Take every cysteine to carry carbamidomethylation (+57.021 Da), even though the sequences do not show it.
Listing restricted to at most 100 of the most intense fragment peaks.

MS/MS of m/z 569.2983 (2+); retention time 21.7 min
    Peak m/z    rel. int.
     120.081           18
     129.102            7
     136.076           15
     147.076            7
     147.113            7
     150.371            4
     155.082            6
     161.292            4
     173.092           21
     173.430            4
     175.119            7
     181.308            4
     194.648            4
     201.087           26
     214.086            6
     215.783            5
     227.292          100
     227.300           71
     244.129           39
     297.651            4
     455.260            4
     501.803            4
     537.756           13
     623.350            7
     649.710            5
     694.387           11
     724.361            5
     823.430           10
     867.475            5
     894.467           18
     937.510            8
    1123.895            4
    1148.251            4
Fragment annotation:
* 147.076 = y1+
* 173.092 = a2+
* 201.087 = b2+
* 244.129 = y2+
* 724.361 = b7+
* 823.430 = b8+
* 894.467 = b9+
* 937.510 = y9+
Hits:
- AEATTLHVAPQ: 99%
Theoretical neutral mass: 1136.5826 Da | Mass error: -0.5 ppm | Bond coverage: 5 of 10 | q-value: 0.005 | Organism: Homo sapiens | Peptide ends: one end was not made by the enzyme | Residues whose order the peaks leave open: A1-E2, A3-H7

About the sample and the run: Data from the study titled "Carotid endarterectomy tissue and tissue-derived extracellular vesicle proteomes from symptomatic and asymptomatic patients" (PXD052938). Taxonomy: Homo sapiens. Digestion protease: trypsin. Spectra were acquired by HCD fragmentation; the instrument was Orbitrap Exploris 480.